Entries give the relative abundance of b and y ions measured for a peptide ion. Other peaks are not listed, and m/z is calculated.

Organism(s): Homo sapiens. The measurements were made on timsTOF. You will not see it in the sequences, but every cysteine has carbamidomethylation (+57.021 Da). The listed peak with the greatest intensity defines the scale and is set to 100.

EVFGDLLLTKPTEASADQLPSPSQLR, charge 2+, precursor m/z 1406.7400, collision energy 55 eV
661.319/100 b6;887.487/93 b8;988.535/95 b9;1025.574/95 y9;1116.630/60 b10;1211.638/76 y11

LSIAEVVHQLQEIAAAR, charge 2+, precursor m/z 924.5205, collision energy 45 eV
317.193/52 y3;388.230/37 y4;501.314/100 y5;514.287/51 b5;613.356/41 b6;712.424/40 b7
758.416/35 y7;849.483/44 b8;871.500/42 y8;977.541/59 b9;999.558/24 y9;1136.617/100 y10
1235.686/59 y11;1463.797/49 y13;1602.885/22 b15

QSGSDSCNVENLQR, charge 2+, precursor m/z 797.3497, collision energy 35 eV
303.178/57 y2;416.262/26 y3;475.178/25 b5;530.305/100 y4;562.210/24 b6;659.347/89 y5
758.416/73 y6;836.284/26 b8;872.458/53 y7;1032.489/17 y8;1119.521/17 y9;1234.548/19 y10
1291.522/22 b12;1378.602/17 y12;1419.580/23 b13

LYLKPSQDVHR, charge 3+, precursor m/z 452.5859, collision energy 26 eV
312.178/22 y2;390.239/19 b3;411.246/15 y3;419.712/16 y7^2;483.759/14 y8^2;526.273/12 y4
540.301/22 y9^2;615.386/13 b5;621.833/19 y10^2;654.332/9 y5;741.364/14 y6;838.417/100 y7
945.504/6 b8;966.512/17 y8

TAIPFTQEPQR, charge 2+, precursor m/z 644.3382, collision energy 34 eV
286.176/64 b3;303.178/44 y2;400.230/38 y3;529.273/23 y4;657.331/48 y5;758.379/100 y6
759.404/31 b7;905.448/71 y7;985.499/26 b9;1002.500/80 y8;1115.584/32 y9;1186.621/35 y10

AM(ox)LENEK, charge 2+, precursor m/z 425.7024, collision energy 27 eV
276.155/100 y2;390.198/41 y3;519.241/44 y4;575.249/52 b5;632.325/90 y5;779.360/51 y6

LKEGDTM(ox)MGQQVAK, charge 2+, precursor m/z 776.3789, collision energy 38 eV
317.218/100 y3;371.229/24 b3;428.250/52 b4;908.433/53 y8;922.401/29 b8;1107.481/44 b10
1181.529/44 y11;1235.539/25 b11;1310.572/26 y12;1405.645/61 b13

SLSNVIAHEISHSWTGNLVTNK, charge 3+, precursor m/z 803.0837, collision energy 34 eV
201.123/29 b2;261.156/18 y2;288.155/30 b3;362.203/55 y3;402.198/22 b4;423.738/25 y8^2
461.272/38 y4;476.248/23 b9^2;501.267/57 b5;560.293/26 y10^2;574.356/21 y5;576.306/15 b11^2
614.351/30 b6;628.823/24 y11^2;644.836/27 b12^2;672.339/43 y12^2;685.388/31 b7;688.352/50 b13^2
688.399/16 y6;728.881/16 y13^2;745.420/26 y7;781.392/42 b14^2;793.402/18 y14^2;822.447/12 b8
831.915/24 b15^2;846.468/100 y8;860.426/34 b16^2;861.932/32 y15^2;897.450/53 y16^2;917.448/46 b17^2
951.489/19 b9;953.992/73 y17^2;973.990/40 b18^2;1003.526/21 y18^2;1023.524/25 b19^2;1032.547/22 y9
1060.548/18 y19^2;1064.573/15 b10;1074.048/27 b20^2;1104.064/61 y20^2;1119.579/12 y10;1131.069/20 b21^2
1151.605/11 b11;1256.638/18 y11;1288.664/6 b12;1343.670/12 y12;1561.776/10 b14;1585.797/11 y14

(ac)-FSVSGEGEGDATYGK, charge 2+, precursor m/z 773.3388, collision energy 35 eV
277.118/39 b2;367.198/39 y3;376.187/57 b3;463.219/56 b4;468.245/100 y4;520.240/27 b5
539.282/41 y5;649.283/56 b6;654.309/23 y6;706.304/36 b7;711.331/29 y7;835.347/31 b8
840.373/38 y8;892.368/42 b9;897.395/41 y9;1007.395/34 b10;1026.438/42 y10;1078.432/30 b11
1083.459/56 y11;1170.491/38 y12;1179.480/26 b12;1269.559/86 y13;1342.543/34 b13;1399.565/22 b14

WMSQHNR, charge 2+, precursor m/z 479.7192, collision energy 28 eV
289.162/5 y2;318.127/5 b2;405.159/12 b3;426.221/22 y3;554.279/23 y4;641.311/100 y5
670.277/6 b5;772.352/28 y6;784.320/8 b6

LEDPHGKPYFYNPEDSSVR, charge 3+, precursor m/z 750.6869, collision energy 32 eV
395.190/100 y7^2;563.278/82 y5;674.322/65 b11^2;692.321/28 y6;731.344/78 b12^2;777.389/92 b7
789.374/62 y7;829.894/55 y14^2;901.905/67 b15^2;903.417/29 y8;1066.480/26 y9;1184.573/35 b10
1347.637/60 b11;1461.680/28 b12

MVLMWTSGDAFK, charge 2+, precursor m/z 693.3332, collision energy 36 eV
231.116/26 b2;294.181/19 y2;344.200/100 b3;365.218/30 y3;475.241/24 b4;480.245/24 y4
537.267/34 y5;624.299/73 y6;661.320/14 b5;725.346/38 y7;849.400/17 b7;911.426/61 y8
1021.448/18 b9;1042.466/38 y9;1155.550/30 y10;1239.554/11 b11;1254.619/19 y11